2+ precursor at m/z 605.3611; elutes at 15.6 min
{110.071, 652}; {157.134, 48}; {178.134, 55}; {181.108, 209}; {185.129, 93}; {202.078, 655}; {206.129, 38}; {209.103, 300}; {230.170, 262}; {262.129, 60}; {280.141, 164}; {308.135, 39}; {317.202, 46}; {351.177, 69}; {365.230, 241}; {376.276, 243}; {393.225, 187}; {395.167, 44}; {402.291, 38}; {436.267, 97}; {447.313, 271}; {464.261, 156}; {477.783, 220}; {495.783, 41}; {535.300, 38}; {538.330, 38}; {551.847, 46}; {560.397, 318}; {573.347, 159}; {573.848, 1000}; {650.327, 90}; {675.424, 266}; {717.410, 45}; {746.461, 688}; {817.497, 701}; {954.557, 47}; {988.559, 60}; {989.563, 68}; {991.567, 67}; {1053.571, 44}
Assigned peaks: y1 (376.276); y2 (447.313); y3 (560.397); y4 (675.424); y5 (746.461); y6 (817.497); y7 (954.557); y7²⁺ (477.783); b2 (185.129); b4 (393.225); b5 (464.261); b6 (535.300); b7 (650.327); a2 (157.134); a4 (365.230); a5 (436.267); int. AH-CO (181.108); int. AH (209.103); int. AAH (280.141); int. AAHA (351.177); int. HAAD (395.167); imm H (110.071); intact tag (230.170)
Ranked matches:
* LAAHAADLAK(tmt) (confidence 0.99)
Mods: a TMT 6/10/11-plex tag on K10; Molecular formula: C51[13C]4H93N14[15N]O15; Theoretical neutral mass: 1208.7080 Da; Error: -0.3 ppm; Bonds covered: 8 of 9; Order taken from the database: L1-A2

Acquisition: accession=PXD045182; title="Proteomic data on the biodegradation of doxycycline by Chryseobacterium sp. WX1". Origin (species): Chryseobacterium sp. P567. Sample details: strain: WX1; material: cells; time: 24 h; medium: doxycycline degradation medium. The peptides result from digestion with trypsin. MS/MS on Orbitrap Exploris 480, fragmentation by HCD.